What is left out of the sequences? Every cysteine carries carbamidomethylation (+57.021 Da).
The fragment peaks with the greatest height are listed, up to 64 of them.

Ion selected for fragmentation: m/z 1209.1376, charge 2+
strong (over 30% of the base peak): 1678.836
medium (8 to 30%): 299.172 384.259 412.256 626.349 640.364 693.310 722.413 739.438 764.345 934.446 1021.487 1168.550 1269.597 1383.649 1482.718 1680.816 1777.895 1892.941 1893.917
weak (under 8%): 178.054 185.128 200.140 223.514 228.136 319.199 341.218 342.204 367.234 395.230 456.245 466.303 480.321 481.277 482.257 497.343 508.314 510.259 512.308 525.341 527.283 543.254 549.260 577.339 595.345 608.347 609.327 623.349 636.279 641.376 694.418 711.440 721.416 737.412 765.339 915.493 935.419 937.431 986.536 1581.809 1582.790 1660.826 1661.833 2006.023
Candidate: LANLLDVPVVNTFSGIAGSDDTAK - firm, 99%
PTMs: none
Molecular formula: C106H173N27O37
Mass error: +5.0 ppm
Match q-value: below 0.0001
Neutral mass: 2416.261 Da
Order not shown by the fragments: L1-A2, P8-V9, G15-I16, T22-K24
Matched peaks: 1678.836 = y17 | 299.172 = b3 | 412.256 = b4 | 722.413 = b7-NH3 | 1383.649 = y14 | 640.364 = b6 | 764.345 = y8 | 1892.941 = y19 | 693.310 = y7 | 384.259 = a4 | 1021.487 = y11 | 1482.718 = y15 | 739.438 = b7 | 1168.550 = y12 | 934.446 = y10 | 1269.597 = y13 | 1777.895 = y18 | 1661.833 = y17-NH3 | 1660.826 = y17-H2O | 456.245 = int(NLLD) | 525.341 = b5 | 623.349 = b6-NH3 | 341.218 = int(NLL) | 395.230 = b4-NH3 | 200.140 = y2-H2O | 497.343 = a5 | 711.440 = a7 | 2006.023 = y20 | 319.199 = y3 | 508.314 = b5-NH3 | 636.279 = y6 | 549.260 = y5 | 721.416 = b7-H2O | 185.128 = b2 | 342.204 = int(LLD) | 228.136 = int(NL)

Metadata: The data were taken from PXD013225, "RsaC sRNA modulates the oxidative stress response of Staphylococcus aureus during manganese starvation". The sample is from Staphylococcus aureus. Cytoplasmic protein extracts from cells grown 6 h, trypsin digestion, label-free spectral count nanoLC-MS/MS (TripleTOF 5600 or Q Exactive), in triplicate. Conditions of this sample: material: cytoplasmic proteins; method: label-free nanoLC-MS/MS. Protein cleavage by trypsin.